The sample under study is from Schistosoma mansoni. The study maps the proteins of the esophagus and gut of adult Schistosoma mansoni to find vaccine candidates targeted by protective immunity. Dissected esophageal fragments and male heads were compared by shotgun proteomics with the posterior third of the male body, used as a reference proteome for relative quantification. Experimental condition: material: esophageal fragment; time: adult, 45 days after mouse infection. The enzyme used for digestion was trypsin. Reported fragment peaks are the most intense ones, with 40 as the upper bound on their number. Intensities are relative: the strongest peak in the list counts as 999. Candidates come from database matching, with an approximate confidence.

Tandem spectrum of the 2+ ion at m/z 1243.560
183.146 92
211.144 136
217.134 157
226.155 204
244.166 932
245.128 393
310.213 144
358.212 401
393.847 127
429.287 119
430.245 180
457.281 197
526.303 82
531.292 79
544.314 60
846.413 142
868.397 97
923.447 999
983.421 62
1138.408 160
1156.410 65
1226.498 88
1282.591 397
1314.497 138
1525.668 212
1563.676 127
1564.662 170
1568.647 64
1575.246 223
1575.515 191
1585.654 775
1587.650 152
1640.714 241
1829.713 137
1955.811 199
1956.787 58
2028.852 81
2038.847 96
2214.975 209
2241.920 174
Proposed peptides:
* FPIVSIEDPFDQDDWETWPK with a sodium ion in place of a proton (+21.982 Da); the site is not settled [0.90]
Measured neutral mass: 2485.105 Da
Annotation: int PI at 211.144; a2 at 217.134; y2-18 at 226.155; y2 at 244.166; b2 at 245.128; int PIV at 310.213; b3 at 358.212; a4 at 429.287; y3 at 430.245; b4 at 457.281; b5-18 at 526.303; y4 at 531.292; b5 at 544.314; y6 at 846.413; b8 at 923.447; b11 at 1282.591; b13 at 1525.668; y12 at 1563.676; b14 at 1640.714; y14 at 1829.713